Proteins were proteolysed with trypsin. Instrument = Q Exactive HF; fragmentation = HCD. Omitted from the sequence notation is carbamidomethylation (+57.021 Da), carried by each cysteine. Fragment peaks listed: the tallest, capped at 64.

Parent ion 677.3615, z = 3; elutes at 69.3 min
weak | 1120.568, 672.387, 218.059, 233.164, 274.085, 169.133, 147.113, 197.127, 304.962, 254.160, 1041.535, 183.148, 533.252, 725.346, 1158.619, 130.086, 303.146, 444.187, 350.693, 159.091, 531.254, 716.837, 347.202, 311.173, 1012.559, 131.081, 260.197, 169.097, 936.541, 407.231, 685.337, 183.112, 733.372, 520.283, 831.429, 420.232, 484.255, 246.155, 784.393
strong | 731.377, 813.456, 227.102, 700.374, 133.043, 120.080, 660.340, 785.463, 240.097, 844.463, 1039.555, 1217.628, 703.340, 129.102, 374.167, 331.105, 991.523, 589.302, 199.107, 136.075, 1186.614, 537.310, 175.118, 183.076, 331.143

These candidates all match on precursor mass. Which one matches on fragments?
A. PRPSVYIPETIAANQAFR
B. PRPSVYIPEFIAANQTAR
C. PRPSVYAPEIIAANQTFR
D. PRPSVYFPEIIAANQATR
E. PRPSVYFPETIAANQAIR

Chosen: B (PRPSVYIPEFIAANQTAR). Per candidate, the matched b and y ions number 12 for A, 19 for B, 5 for C, 11 for D and 6 for E.

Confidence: 0.99
Annotated peaks: 175.118 (y1), 246.155 (y2), 347.202 (y3), 589.302 (y5), 660.340 (y6), 731.377 (y7), 844.463 (y8), 991.523 (y9), 1120.568 (y10), 1217.628 (y11), 254.160 (b2), 537.310 (b5), 700.374 (b6), 350.693 (b6^2), 813.456 (b7), 407.231 (b7^2), 1039.555 (b9), 520.283 (b9^2), 1186.614 (b10), 831.429 (y15-H2O^2), 420.232 (b4-H2O), 785.463 (a7), 1158.619 (a10), 199.107 (internal PE-CO), 227.102 (internal PE), 374.167 (internal PEF), 120.080 (imm F), 136.075 (imm Y)